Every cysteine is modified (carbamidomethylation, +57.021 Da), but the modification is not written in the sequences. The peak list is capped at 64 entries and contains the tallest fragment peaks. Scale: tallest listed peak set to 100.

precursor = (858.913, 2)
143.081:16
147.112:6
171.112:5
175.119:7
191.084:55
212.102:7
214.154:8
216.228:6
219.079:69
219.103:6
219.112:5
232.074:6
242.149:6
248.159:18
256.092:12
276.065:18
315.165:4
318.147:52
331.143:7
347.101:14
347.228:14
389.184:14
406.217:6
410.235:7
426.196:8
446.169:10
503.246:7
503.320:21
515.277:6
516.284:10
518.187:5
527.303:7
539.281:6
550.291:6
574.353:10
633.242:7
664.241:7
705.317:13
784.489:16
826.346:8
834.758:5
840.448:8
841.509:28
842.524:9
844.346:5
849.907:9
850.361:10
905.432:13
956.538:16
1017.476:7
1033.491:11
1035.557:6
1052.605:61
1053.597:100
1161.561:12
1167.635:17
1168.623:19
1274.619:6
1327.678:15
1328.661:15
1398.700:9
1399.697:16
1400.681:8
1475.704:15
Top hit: SMVACDPN[+0.9840]GPLAGVVTK
Conf.: 0.99
Mods: deamidation on N8
Molecular formula: C72H121N19O25S2
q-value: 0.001
Source protein: Elongation factor 2 (fusA, Q6LXI2)
Location: 282-298
Organism: Methanococcus maripaludis
Neutral mass: 1715.811 Da
Fragment annotation: y1 +K 147.11, y2 +T 248.16, y3 +V 347.23, y5 +GV 503.32, y6 +A 574.35, y8 +PL 784.49, y9 +G 841.51, y10 +N[+0.9840] 956.54, y11 +P 1053.60, y11^2 527.30, y12 +D 1168.62, y13 +C 1328.66, y14 +A 1399.70, b2 +SM 219.08, b3 +V 318.15, b4 +A 389.18, b6 +CD 664.24, a2 191.08, precursor-18^2 849.91, VA internal 171.11, AC internal 232.07, LAG internal 242.15, CD internal 276.07, VAC internal 331.14, ACD internal 347.10, VACD internal 446.17

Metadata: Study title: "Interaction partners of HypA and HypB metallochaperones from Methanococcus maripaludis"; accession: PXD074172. The sample under study is from Methanococcus maripaludis. Recorded for this sample: material: Strep-Tactin affinity-purified protein complexes. Digested with trypsin. Tandem mass spectra were obtained on Orbitrap Fusion Lumos.